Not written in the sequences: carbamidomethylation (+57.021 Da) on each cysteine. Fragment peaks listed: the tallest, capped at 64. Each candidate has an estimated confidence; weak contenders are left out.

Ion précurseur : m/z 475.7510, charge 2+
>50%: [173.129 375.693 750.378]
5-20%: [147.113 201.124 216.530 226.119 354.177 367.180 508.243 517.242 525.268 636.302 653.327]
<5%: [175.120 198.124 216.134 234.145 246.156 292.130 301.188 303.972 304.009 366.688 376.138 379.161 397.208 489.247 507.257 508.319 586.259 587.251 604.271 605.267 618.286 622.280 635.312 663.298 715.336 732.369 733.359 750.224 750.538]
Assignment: SIPQQYSK 99%
Modifications: none | Formula: C42H67N11O14 | Mass error: +0.6 ppm | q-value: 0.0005 | Source protein: Sodium/potassium-transporting ATPase subunit beta (atp1b3b, Q9DGI4) | Residues: 94-101 | Order not shown by the fragments: S1-I2
Assigned peaks: 147.113 (y1); 173.129 (a2); 198.124 (int(PQ-CO)); 201.124 (b2); 216.134 (y2-H2O); 226.119 (int(PQ)); 234.145 (y2); 292.130 (int(QY)); 354.177 (int(PQQ)); 366.688 (y6-H2O^2+); 367.180 (y6-NH3^2+); 375.693 (y6^2+); 379.161 (int(QYS)); 397.208 (y3); 507.257 (y4-H2O); 508.243 (y4-NH3); 517.242 (int(PQQY)); 525.268 (y4); 604.271 (int(PQQYS)); 635.312 (y5-H2O); 636.302 (y5-NH3); 653.327 (y5); 732.369 (y6-H2O); 733.359 (y6-NH3); 750.378 (y6)

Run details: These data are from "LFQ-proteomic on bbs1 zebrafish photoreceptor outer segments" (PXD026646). Sample origin: Danio rerio. Sample details: material: photoreceptor outer segments (retina); genotype: bbs1 knockout; time: adult, 5 months; extract: sucrose gradient enriched outer segments. Digestion: trypsin. Acquired on Q Exactive HF with HCD.